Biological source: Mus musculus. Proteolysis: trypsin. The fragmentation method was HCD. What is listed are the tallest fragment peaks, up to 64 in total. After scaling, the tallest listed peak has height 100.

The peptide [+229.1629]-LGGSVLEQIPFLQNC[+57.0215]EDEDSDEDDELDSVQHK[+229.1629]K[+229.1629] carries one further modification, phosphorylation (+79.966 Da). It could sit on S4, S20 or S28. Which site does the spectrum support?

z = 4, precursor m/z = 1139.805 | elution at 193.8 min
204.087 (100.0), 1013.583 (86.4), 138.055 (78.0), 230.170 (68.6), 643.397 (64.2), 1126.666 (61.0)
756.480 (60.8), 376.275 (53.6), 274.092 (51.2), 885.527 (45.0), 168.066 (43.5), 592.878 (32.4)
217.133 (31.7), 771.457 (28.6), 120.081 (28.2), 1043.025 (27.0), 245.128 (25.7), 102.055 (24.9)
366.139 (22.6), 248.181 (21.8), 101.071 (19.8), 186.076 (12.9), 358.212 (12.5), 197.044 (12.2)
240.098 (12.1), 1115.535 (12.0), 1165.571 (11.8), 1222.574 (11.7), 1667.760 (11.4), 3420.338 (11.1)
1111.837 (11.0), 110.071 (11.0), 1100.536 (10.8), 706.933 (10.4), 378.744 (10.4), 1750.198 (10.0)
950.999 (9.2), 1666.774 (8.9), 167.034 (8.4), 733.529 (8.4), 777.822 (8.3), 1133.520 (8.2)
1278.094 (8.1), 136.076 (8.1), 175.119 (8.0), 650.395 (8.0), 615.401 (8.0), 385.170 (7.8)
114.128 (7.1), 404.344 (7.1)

The modified residue is S20: [+229.1629]-LGGSVLEQIPFLQNC[+57.0215]EDEDS[+79.9663]DEDDELDSVQHK[+229.1629]K[+229.1629]. The site that agrees with y6++ at 592.878, y8++ at 706.933 and y9++ at 771.457 is S20 and not S28. b5+ at 643.397, b8+ at 1013.583 and b9+ at 1126.666 will fit S20 but will not fit S4.

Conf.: 99%
Annotated peaks:
101.071  Imm-Q
102.055  Imm-E
110.071  Imm-H
120.081  Imm-F
217.133  internal PF-CO
230.170  intact tag
245.128  internal PF
358.212  internal IPF
376.275  y1+
592.878  y6++
615.401  a5+
643.397  b5+
650.395  y7++
706.933  y8++
733.529  y2+
756.480  b6+
771.457  y9++
885.527  b7+
950.999  y12++
1013.583  b8+
1043.025  y14-H3PO4++
1100.536  y15-H3PO4++
1126.666  b9+
1222.574  y17-H3PO4++
1666.774  y24-H3PO4++